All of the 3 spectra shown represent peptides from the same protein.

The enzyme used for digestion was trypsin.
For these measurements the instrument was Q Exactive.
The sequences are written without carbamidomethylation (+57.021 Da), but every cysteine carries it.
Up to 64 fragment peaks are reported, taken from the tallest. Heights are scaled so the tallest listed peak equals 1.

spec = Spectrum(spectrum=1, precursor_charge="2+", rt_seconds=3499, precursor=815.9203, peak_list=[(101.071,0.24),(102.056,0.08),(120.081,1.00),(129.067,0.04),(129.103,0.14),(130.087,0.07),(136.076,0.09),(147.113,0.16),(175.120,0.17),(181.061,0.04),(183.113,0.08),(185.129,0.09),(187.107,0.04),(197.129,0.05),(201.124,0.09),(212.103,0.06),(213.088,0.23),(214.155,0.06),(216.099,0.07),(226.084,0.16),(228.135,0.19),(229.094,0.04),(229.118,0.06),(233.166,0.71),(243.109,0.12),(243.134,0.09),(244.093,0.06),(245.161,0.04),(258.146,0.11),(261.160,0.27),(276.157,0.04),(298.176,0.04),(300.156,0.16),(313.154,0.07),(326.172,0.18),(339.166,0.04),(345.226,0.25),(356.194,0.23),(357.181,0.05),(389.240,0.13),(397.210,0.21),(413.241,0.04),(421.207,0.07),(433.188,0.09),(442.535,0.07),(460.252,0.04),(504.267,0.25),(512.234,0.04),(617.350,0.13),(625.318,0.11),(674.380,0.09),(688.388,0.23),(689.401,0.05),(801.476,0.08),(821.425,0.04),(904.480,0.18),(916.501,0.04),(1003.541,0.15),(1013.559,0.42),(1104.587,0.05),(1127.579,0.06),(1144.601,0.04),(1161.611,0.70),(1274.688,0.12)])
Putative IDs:
1. FLENNPDIAIDLEK (99%)
Identified fragments: 147.11: y1; 276.16: y2; 389.24: y3; 504.27: y4; 617.35: y5; 688.39: y6; 801.48: y7; 916.50: y8; 1013.56: y9; 261.16: b2; 1127.58: b10; 129.10: y1-H2O; 130.09: y1-NH3; 258.15: y2-H2O; 233.17: a2; 185.13: int(IA); 201.12: int(DI-CO); 212.10: int(NP); 213.09: int(PD); 216.10: int(EN-CO); 226.08: int(EN-H2O); 229.09: int(NN); 229.12: int(DI); 243.13: int(LE); 244.09: int(EN); 300.16: int(DIA); 326.17: int(PDI); 339.17: int(LEN-H2O); 357.18: int(LEN); 397.21: int(PDIA); 413.24: int(DIAI); 625.32: int(PDIAID); 102.06: immonium E; 120.08: immonium F
Probably co-isolated: LNQIGTVTETIDAVR (2+, m/z 815.45): 175.12: y1; 228.14: b2; 345.23: y3; 356.19: b3; 460.25: y4; 904.48: y8; 1003.54: y9; 1104.59: y10; 1161.61: y11

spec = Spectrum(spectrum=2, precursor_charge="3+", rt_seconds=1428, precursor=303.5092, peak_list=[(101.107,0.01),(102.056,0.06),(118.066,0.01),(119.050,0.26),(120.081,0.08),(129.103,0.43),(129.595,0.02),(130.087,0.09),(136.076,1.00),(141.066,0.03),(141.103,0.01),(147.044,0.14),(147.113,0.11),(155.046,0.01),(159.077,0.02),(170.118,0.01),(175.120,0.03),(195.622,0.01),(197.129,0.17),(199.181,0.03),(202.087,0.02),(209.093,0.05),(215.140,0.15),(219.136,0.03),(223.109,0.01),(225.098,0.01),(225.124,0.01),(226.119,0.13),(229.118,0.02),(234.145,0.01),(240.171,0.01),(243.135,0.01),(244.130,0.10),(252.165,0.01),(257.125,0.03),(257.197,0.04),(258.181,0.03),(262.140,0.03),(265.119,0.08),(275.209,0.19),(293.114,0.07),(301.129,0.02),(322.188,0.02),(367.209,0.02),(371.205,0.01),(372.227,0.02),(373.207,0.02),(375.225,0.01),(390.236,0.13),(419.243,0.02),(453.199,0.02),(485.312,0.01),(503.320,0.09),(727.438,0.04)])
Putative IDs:
1. YELIDKK (99%)
Identified fragments: 147.11: y1; 275.21: y2; 390.24: y3; 195.62: y3(2+); 503.32: y4; 252.17: y4(2+); 293.11: b2; 129.10: y1-H2O; 130.09: y1-NH3; 257.20: y2-H2O; 258.18: y2-NH3; 129.60: y2-NH3(2+); 372.23: y3-H2O; 373.21: y3-NH3; 485.31: y4-H2O; 727.44: y6-H2O; 265.12: a2; 215.14: int(EL-CO); 225.12: int(EL-H2O); 229.12: int(ID); 243.14: int(EL); 244.13: int(DK); 101.11: immonium K; 102.06: immonium E; 136.08: immonium Y

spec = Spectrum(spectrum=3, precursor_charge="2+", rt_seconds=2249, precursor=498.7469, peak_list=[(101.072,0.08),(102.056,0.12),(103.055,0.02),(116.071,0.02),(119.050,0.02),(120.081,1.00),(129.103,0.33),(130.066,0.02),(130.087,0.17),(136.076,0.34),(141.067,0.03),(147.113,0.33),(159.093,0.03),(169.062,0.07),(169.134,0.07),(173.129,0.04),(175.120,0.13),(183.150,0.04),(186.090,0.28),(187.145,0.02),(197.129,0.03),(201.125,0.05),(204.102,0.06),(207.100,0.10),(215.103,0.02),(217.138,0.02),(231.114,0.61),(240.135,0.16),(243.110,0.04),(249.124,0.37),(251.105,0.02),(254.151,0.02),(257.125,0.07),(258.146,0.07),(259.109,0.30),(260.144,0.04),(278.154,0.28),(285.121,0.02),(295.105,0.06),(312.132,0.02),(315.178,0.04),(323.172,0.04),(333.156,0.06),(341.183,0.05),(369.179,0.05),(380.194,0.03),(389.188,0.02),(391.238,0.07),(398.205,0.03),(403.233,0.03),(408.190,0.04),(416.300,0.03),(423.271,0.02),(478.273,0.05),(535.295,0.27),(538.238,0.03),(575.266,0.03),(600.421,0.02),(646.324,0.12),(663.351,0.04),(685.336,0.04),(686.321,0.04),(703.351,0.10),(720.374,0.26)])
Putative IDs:
1. EFGQGSLMK (99%)
Identified fragments: 147.11: y1; 278.15: y2; 391.24: y3; 478.27: y4; 535.30: y5; 663.35: y6; 720.37: y7; 129.10: y1-H2O; 130.09: y1-NH3; 260.14: y2-H2O; 646.32: y6-NH3; 323.17: y6-H2O(2+); 703.35: y7-NH3; 259.11: b2-H2O; 102.06: a1; 249.12: a2; 173.13: int(SL-CO); 186.09: int(GQ); 201.13: int(SL); 240.14: int(GSL-H2O); 243.11: int(GQG); 258.15: int(GSL); 333.16: int(FGQ); 389.19: int(GSLM); 101.07: immonium Q; 120.08: immonium F

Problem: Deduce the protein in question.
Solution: Protein RecA (recA, A0AA87NQ37, Treponema medium).

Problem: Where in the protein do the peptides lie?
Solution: EFGQGSLMK (34-42), YELIDKK (297-303), FLENNPDIAIDLEK (324-337).

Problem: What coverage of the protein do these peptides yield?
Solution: Coverage by residue: 30 of 453 (7%).